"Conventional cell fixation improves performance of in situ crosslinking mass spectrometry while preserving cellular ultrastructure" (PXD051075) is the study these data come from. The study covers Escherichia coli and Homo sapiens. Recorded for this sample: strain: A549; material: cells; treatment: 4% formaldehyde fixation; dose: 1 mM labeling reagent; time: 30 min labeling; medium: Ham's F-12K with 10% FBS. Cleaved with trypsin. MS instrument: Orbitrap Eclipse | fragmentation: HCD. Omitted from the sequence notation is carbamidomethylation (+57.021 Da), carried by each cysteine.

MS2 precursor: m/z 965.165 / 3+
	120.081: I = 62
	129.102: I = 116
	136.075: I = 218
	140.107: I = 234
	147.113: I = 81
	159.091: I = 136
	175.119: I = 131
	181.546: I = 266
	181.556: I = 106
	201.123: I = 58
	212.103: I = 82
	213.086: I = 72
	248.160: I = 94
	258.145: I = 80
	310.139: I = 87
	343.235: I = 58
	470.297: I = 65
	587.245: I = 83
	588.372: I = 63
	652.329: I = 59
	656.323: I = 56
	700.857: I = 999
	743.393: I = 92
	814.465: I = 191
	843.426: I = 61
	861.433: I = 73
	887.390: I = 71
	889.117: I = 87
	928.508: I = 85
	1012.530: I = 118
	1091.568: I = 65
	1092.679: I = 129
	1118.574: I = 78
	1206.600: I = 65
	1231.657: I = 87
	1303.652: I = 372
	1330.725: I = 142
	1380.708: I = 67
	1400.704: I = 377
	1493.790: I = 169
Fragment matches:
- y12^2, 700.857
- y12, 1400.704
- y11, 1303.652
- Imm-Y, 136.075
- y7, 814.465
- b13, 1493.790
- b12, 1330.725
- y1-H2O, 129.102
- y2, 248.160
- b11, 1231.657
- PPD internal, 310.139
- y8, 928.508
- PPDYN internal, 587.245
- NP internal, 212.103
- y1, 147.113
- b3, 258.145
- b10, 1118.574
- b8, 861.433
- PD internal, 213.086
- y9, 1091.568
- b5, 470.297
- y10, 1206.600
- y5, 588.372
- Imm-F, 120.081
- b8-H2O, 843.426
- y11^2, 652.329
- SL internal, 201.123
Plausible peptides:
- LGSLVDEFKELVYPPDYNPEGK[Propionyl]VTK: 90%
Formula: C134H205N29O42
Calculated monoisotopic mass: 2892.4797 Da
Matched intensity: 72%
Measured neutral mass: 2892.473 Da